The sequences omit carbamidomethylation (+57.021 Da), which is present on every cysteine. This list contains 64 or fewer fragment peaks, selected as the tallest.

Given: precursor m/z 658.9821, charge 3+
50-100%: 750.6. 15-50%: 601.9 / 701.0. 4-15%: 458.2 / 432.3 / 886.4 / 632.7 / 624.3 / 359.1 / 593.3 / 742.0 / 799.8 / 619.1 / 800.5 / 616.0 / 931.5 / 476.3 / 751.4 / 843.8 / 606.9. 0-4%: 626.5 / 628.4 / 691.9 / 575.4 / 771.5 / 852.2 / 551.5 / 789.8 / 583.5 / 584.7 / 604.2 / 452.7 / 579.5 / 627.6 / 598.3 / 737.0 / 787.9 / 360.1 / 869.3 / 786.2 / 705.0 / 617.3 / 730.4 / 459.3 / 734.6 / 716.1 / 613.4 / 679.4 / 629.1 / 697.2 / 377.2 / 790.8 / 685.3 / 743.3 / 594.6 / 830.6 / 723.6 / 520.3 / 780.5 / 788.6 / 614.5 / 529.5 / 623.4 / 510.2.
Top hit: (+27.99)-FNSVVTNPQGHYNPSTGK
Conf.: very weak, 35%
Precursor neutral mass: 1973.924 Da
Peak annotations: {"359.1": "b3-H2O", "377.2": "b3", "458.2": "b4-H2O", "476.3": "b4", "575.4": "b5", "593.3": "y11^2", "701.0": "y13^2", "750.6": "y14^2", "886.4": "b16^2 or y8-NH3"}

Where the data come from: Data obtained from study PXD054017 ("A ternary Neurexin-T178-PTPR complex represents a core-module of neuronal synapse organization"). The study covers Mus musculus and Rattus norvegicus. Sample conditions: material: brain membrane fraction; treatment: affinity purification with anti-GBRG2; method: Orbitrap Elite, CID top10. The protease here was trypsin. Fragment m/z values are accurate only to about 0.5.